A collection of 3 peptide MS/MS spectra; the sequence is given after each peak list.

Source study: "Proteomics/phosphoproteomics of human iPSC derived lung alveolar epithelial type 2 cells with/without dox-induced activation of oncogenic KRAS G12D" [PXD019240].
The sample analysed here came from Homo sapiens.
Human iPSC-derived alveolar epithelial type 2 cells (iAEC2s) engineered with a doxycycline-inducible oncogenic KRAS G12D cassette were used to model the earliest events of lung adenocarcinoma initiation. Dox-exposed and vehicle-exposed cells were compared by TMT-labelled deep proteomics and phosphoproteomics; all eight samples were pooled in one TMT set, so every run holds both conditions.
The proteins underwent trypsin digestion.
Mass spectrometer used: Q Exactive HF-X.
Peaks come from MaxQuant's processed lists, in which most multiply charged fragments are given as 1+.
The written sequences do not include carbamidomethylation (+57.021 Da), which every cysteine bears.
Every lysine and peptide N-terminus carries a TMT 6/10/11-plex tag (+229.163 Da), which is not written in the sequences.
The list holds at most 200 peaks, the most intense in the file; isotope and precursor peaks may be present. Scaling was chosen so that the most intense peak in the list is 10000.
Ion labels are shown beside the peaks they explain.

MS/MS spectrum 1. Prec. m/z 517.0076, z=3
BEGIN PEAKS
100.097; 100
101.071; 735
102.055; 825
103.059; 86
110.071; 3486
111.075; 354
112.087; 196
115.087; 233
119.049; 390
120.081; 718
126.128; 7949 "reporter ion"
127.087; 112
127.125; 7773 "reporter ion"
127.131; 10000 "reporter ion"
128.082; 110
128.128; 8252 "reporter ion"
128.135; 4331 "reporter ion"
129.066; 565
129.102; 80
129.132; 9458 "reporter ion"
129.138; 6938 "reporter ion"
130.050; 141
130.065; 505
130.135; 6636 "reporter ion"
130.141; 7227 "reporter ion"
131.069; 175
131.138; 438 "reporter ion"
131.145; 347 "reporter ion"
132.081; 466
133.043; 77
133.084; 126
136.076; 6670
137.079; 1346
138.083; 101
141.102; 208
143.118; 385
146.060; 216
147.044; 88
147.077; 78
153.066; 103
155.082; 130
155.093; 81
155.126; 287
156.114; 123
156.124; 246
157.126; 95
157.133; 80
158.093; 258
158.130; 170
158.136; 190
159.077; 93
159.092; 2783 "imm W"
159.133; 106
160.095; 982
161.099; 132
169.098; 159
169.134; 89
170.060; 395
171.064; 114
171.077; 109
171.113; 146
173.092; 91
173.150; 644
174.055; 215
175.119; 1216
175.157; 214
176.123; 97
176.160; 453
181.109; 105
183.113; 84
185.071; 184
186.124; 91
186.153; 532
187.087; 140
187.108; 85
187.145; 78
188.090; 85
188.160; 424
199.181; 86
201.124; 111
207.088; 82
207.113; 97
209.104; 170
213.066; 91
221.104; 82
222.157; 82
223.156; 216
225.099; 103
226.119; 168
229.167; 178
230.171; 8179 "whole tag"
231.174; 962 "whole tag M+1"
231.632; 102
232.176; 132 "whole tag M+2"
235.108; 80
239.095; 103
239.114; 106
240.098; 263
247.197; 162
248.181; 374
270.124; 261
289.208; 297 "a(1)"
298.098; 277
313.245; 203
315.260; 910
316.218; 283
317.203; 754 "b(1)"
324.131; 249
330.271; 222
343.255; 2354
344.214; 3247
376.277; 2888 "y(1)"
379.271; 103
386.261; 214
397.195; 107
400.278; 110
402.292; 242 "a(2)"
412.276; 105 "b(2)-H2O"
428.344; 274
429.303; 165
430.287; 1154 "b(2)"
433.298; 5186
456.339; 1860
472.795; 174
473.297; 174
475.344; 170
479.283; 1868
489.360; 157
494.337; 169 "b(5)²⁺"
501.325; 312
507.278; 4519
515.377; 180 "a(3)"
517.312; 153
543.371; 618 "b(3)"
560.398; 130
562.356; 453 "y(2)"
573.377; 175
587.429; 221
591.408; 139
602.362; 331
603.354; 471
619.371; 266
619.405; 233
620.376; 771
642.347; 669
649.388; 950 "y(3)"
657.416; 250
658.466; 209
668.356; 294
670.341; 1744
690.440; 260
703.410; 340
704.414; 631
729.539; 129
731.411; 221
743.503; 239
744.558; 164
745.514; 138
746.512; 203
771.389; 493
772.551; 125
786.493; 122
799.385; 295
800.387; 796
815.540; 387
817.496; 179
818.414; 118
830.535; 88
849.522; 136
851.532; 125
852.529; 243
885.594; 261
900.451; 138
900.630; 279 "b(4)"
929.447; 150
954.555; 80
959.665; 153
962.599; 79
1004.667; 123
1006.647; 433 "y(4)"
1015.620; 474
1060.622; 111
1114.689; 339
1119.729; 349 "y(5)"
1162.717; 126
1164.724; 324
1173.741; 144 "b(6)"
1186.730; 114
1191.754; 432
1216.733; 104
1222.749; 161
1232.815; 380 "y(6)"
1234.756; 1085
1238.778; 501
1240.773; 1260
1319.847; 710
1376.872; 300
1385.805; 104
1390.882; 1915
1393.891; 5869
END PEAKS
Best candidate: SLIKSWK
Confidence in the match: 90%

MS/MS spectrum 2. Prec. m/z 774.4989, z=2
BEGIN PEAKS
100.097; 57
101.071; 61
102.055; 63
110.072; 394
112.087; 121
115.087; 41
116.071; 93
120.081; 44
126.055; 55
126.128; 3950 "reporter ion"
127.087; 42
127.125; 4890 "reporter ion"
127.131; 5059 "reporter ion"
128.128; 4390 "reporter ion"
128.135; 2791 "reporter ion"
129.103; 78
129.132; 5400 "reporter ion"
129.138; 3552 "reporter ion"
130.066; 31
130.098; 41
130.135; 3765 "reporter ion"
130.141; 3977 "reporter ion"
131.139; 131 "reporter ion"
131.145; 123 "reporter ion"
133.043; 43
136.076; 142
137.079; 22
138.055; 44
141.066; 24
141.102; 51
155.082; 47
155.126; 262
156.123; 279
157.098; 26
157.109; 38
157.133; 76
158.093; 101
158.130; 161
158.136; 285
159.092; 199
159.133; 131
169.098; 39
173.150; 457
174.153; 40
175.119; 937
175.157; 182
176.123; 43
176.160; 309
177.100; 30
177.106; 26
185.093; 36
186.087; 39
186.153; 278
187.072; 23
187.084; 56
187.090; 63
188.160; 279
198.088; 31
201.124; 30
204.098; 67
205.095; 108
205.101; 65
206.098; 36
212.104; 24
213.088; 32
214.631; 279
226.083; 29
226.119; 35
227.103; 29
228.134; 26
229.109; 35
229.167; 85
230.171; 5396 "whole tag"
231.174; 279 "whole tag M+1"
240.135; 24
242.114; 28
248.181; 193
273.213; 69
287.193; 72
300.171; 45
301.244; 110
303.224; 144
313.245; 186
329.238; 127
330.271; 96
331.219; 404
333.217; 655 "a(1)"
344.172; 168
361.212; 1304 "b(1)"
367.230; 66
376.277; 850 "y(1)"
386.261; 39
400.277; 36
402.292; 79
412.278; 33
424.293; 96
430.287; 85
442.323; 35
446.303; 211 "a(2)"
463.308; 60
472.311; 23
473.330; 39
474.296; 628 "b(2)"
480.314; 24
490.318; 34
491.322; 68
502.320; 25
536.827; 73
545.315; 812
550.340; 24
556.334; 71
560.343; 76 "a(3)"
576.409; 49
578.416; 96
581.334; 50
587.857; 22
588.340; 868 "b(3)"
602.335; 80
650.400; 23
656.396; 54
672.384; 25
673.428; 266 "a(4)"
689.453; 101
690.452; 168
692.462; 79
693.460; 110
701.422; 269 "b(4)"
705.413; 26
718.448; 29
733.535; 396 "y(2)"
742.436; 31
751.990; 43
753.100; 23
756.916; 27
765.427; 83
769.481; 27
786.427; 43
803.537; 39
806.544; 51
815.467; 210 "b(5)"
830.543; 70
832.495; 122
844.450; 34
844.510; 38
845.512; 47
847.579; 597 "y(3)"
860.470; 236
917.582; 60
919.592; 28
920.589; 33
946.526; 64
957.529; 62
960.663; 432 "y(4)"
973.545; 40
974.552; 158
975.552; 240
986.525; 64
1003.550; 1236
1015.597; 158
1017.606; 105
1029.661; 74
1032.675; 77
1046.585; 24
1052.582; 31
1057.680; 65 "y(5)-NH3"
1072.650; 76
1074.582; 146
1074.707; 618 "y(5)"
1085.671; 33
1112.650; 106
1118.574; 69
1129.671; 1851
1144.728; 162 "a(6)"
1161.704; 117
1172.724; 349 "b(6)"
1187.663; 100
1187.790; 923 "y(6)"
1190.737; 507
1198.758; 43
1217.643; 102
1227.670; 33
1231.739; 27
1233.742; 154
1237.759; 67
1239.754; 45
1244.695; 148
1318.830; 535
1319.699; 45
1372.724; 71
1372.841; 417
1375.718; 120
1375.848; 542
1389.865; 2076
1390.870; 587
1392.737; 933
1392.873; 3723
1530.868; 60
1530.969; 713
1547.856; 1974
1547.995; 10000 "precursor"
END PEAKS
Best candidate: MLNINKK
Confidence in the match: 99%

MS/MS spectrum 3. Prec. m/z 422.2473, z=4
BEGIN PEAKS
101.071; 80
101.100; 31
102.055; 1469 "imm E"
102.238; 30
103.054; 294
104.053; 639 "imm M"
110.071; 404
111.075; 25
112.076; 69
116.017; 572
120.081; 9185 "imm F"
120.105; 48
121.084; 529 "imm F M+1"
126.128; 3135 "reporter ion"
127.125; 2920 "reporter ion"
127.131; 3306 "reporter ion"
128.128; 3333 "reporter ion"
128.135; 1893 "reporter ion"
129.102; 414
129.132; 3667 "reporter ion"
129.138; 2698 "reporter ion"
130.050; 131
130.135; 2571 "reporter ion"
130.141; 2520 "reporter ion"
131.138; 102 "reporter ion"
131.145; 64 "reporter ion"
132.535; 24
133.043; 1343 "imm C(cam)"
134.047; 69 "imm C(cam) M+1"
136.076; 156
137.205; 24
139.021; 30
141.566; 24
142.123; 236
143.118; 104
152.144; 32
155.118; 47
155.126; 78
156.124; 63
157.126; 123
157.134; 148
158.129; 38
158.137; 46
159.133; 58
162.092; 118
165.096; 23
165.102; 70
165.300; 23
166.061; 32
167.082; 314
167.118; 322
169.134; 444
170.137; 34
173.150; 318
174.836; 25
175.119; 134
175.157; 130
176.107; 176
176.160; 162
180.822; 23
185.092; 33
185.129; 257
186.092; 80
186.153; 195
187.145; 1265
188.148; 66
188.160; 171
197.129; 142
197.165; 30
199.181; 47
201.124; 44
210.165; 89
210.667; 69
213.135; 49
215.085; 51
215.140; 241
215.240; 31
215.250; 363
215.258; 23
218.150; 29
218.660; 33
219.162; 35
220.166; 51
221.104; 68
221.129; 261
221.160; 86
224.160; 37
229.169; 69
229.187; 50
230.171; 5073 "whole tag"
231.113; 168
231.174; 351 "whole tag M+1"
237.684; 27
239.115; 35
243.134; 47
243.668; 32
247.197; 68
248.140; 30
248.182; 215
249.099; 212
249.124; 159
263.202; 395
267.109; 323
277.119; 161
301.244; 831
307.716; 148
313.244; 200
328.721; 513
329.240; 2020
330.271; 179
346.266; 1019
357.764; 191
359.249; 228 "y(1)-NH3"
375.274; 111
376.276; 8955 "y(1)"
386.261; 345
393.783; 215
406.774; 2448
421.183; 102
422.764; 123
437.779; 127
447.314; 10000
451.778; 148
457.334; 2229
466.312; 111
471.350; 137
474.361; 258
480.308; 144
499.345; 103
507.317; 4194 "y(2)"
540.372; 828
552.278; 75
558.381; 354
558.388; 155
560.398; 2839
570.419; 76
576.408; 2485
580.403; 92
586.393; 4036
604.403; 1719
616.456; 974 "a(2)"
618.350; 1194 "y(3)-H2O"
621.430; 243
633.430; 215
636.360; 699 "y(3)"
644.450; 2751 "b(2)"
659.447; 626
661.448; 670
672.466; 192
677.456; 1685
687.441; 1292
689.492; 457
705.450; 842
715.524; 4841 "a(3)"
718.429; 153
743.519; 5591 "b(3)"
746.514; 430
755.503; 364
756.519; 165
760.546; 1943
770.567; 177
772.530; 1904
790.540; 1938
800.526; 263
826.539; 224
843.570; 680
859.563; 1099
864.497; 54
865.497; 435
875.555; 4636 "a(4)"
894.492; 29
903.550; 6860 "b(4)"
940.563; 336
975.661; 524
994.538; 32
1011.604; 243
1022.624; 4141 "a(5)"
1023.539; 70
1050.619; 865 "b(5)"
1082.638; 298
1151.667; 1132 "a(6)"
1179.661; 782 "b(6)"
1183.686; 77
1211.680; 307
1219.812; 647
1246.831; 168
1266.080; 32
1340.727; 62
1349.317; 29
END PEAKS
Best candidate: GKVCFEMK
Confidence in the match: 99%